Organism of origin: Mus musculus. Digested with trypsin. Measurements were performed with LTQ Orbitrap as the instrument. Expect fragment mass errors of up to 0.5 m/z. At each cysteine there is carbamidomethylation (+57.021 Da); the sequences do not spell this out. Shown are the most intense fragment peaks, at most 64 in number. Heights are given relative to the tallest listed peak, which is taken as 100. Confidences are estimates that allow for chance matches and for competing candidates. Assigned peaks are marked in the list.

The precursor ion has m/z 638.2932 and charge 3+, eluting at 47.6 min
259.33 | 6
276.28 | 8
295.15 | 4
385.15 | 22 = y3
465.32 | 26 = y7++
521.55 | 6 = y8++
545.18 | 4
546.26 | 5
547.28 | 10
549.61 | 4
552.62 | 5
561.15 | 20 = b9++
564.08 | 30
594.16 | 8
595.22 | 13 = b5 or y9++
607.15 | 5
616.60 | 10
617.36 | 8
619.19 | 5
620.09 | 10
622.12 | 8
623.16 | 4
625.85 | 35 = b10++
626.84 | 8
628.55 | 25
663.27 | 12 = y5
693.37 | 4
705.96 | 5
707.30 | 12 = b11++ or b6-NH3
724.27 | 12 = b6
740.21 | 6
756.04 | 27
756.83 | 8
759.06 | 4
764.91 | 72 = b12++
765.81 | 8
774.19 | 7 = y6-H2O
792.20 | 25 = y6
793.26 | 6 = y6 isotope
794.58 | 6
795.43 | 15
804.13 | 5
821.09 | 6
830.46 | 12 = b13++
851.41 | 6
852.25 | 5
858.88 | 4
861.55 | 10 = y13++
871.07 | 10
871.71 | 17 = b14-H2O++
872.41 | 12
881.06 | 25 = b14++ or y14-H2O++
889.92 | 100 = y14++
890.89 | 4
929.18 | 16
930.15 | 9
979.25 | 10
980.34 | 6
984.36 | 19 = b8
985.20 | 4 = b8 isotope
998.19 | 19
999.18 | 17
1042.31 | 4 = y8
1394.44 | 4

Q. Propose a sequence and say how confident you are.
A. K(+6.02)GDQCEFLHEYDMTK(+6.02)
How sure: 99%

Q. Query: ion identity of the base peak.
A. The ion y14++ accounts for m/z 889.92: the last 14 residues (GDQCEFLHEYDMTK), charge 2+.